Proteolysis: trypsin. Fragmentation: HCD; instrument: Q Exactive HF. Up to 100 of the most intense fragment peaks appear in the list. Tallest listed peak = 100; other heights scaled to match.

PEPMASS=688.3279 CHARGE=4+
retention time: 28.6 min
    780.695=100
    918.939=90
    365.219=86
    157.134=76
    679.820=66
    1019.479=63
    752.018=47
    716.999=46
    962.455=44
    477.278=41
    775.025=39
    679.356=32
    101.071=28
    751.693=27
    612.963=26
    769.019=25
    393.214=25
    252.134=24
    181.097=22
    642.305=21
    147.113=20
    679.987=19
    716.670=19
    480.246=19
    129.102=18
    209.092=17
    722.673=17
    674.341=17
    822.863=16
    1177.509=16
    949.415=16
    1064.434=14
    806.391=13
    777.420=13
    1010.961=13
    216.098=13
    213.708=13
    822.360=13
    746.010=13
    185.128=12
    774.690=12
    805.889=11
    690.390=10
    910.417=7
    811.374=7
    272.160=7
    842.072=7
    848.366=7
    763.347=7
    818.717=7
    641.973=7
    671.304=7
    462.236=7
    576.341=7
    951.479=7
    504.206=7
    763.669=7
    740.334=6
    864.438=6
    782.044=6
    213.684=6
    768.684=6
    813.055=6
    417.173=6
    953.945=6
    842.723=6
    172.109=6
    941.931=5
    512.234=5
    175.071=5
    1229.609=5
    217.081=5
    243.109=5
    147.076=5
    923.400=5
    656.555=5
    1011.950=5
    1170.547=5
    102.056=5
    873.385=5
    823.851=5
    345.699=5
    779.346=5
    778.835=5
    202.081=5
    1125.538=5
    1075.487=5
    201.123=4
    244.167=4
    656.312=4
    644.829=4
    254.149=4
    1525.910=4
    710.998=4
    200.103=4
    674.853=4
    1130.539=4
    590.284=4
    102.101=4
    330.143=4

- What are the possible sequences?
  EPAISSQNSPEAREESSSSSNVSSRK (high)

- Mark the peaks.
  * 101.07 = imm. Q
* 102.06 = a1
* 129.10 = y1-H2O
* 147.08 = internal-SS-CO
* 147.11 = y1
* 157.13 = internal-AI-CO
* 175.07 = internal-SS
* 185.13 = internal-AI
* 201.12 = internal-IS
* 202.08 = internal-NS
* 209.09 = b2-H2O
* 216.10 = internal-SQ
* 217.08 = internal-ES
* 243.11 = internal-QN
* 254.15 = internal-AIS-H2O
* 272.16 = internal-AIS
* 330.14 = internal-SQN
* 345.70 = y6²⁺
* 393.21 = b4-H2O
* 417.17 = internal-SSQN
* 477.28 = y4
* 480.25 = b5-H2O
* 576.34 = y5
* 612.96 = y17³⁺
* 641.97 = y18³⁺
* 679.99 = y19³⁺
* 690.39 = y6
* 722.67 = y20³⁺
* 740.33 = b14-NH3²⁺
* 751.69 = y21³⁺
* 777.42 = y7
* 780.70 = y22³⁺
* 805.89 = y15²⁺
* 806.39 = y15²⁺ iso1
* 842.07 = y24³⁺
* 848.37 = b16-NH3²⁺
* 910.42 = y17-NH3²⁺
* 918.94 = y17²⁺
* 951.48 = y9
* 953.95 = y18-NH3²⁺
* 962.46 = y18²⁺
* 1010.96 = y19-NH3²⁺
* 1019.48 = y19²⁺
* 1125.54 = y11
* 1170.55 = y22²⁺

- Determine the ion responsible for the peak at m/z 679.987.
  That peak, m/z 679.987, is y19³⁺: the last 19 residues (NSPEAREESSSSSNVSSRK), charge 3+.

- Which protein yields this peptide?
  Transcription elongation factor A protein 1 (Tcea1, P10711), residues 92 to 117.

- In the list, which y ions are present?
  y1, y4, y5, y6, y7, y9, y11, y15, y17, y18, y19, y20, y21, y22 and y24.